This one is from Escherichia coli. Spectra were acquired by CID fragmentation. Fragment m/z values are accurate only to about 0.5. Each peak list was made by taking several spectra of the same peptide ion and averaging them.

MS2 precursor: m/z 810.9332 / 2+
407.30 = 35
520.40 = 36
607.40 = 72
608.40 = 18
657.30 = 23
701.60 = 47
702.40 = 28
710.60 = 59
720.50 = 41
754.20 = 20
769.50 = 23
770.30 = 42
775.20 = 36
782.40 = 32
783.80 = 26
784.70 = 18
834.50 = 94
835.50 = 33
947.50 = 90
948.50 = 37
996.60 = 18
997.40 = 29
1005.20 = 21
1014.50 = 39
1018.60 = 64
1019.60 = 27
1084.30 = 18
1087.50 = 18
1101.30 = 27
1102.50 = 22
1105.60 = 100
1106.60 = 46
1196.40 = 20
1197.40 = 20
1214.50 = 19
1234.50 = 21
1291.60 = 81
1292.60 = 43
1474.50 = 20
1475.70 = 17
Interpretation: NSQGESALNLSLFLK
ID confidence: 0.99
Elemental formula: C71H117N19O24
Monoisotopic mass: 1619.8519 Da
Matched intensity: 72%
From protein: Protein YdgA (ydgA, P77804)
Location: 365-379
Protein's organism: Escherichia coli
Order not fixed by the main ion series: G4-E5, F13-K15
Annotation: y10 1105.60; y7 834.50; y8 947.50; y12 1291.60; y5 607.40; y9 1018.60; y13++ 710.60; y10 iso1 1106.60; y12 iso1 1292.60; b8-NH3 770.30; y6 720.50; b10 1014.50; y8 iso1 948.50; y4 520.40; y3 407.30; y7 iso1 835.50; b10-NH3 997.40; y9 iso1 1019.60; b7-NH3 657.30; y14++ 754.20; b12 1214.50; b10-H2O 996.60; y5 iso1 608.40